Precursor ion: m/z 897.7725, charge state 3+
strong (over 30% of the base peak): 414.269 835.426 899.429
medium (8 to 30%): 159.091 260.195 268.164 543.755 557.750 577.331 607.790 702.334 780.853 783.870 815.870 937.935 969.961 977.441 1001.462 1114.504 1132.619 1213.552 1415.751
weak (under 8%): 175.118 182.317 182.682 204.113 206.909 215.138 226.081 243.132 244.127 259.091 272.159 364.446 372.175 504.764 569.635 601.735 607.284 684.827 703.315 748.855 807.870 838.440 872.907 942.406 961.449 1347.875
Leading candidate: KAFW(diox)HSTSHVM(ox)AQALEELYPGIK
Confidence: 35%
Next best: anything else (65%)
Peaks accounted for: 159.09 (Imm-W); 215.14 (internal-LE-CO); 243.13 (internal-LE); 259.09 (internal-EE); 260.20 (y2); 268.16 (internal-PGI); 372.18 (internal-LEE); 414.27 (y4); 557.75 (b9²⁺); 577.33 (y5); 607.28 (b10²⁺); 607.79 (b10²⁺ M+1); 702.33 (b5); 815.87 (b14²⁺); 977.44 (b8); 1001.46 (b17²⁺); 1114.50 (b9); 1132.62 (y10); 1213.55 (b10)

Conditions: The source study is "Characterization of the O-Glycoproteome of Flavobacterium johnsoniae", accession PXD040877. Sample from Flavobacterium johnsoniae UW101. The sample: strain: UW101; material: soluble fraction; extract: SDS-PAGE gel bands, trypsin digest. Digestion: trypsin. MS used: Orbitrap Fusion Lumos.